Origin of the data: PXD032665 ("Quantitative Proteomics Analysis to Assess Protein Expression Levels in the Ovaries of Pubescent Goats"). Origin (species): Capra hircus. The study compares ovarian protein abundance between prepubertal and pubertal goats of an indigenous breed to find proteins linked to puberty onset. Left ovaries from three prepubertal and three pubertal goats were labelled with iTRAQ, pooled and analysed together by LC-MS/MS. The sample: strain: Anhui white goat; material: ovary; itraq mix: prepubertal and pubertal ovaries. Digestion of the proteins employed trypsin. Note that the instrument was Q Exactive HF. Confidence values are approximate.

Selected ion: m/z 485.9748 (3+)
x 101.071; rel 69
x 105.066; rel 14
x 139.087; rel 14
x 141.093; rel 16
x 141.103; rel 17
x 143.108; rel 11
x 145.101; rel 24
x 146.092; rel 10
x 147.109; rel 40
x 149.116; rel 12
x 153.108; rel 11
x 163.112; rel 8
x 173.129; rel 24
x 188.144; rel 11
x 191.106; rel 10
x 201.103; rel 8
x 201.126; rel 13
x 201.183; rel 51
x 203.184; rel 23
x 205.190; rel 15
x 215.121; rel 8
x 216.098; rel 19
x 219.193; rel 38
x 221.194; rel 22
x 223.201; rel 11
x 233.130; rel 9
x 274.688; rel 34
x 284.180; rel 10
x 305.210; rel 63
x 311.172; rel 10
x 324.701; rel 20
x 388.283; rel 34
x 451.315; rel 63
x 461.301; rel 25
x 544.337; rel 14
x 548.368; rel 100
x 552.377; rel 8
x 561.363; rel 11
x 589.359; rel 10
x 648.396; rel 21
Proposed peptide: LSQK[iTRAQ8plex]FPK[iTRAQ8plex], 80%
Measured neutral mass: 1454.903 Da
Peaks accounted for: {"451.32": "y1", "548.37": "y2", "274.69": "y2²⁺", "201.13": "b2", "311.17": "b3-H2O", "173.13": "a2", "648.40": "int SQK[iTRAQ8plex]", "101.07": "Imm-Q"}